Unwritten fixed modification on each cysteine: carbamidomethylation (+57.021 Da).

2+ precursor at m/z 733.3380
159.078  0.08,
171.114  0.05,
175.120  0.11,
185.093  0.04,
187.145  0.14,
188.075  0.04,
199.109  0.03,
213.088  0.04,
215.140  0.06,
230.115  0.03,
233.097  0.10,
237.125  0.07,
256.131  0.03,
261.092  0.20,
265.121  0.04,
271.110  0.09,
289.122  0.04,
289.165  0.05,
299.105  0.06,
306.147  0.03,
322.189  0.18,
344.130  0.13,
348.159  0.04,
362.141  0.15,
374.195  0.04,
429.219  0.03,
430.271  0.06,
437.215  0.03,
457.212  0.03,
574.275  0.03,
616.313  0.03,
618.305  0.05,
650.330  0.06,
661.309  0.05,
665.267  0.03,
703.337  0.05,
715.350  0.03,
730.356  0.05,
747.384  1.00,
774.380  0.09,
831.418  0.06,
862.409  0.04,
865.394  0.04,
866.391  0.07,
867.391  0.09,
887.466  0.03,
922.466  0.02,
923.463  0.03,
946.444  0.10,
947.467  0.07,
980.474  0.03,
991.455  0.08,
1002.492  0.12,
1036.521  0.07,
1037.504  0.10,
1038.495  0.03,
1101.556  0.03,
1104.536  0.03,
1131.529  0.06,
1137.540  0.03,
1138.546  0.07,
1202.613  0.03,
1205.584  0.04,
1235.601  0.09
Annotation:
m/z 175.12: y(1)+
m/z 289.17: y(2)+
m/z 650.33: y(5)+
m/z 747.38: y(6)+
m/z 374.20: y(6)++
m/z 862.41: y(7)+
m/z 991.46: y(8)+
m/z 1104.54: y(9)+
m/z 1205.58: y(10)+
m/z 261.09: b(2)+
m/z 362.14: b(3)+
m/z 730.36: y(6)-NH3+
m/z 344.13: b(3)-H2O+
m/z 457.21: b(4)-H2O+
m/z 233.10: a(2)+
m/z 171.11: int. PT-CO
m/z 185.09: int. DP-CO
m/z 187.15: int. TI-CO
m/z 199.11: int. PT
m/z 213.09: int. DP
m/z 215.14: int. TI
Putative peptide: METIEDPPTYNR
Estimated confidence: very high, 99%
Not ruled out: n/a
Elemental formula: C62H96N16O23S
Precursor error: +4.1 ppm
Matched intensity: 51%
Bonds covered: 8 of 11
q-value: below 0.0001
Observed mass: 1464.661 Da
Likely also present: TYTVDIASPSGEAR [z=2] - b(2)+ 265.12, y(6)+ 616.31, y(7)+ 703.34, y(8)+ 774.38, y(9)+ 887.47, y(10)+ 1002.49, y(11)+ 1101.56, y(12)+ 1202.61

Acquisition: The sample derives from Bombyx mori. Recorded for this sample: material: whole animal; time: egg, freshly laid (white); stage: egg. Enzyme: trypsin. The mass spectrometer used was Orbitrap Exploris 480, with HCD as the fragmentation method.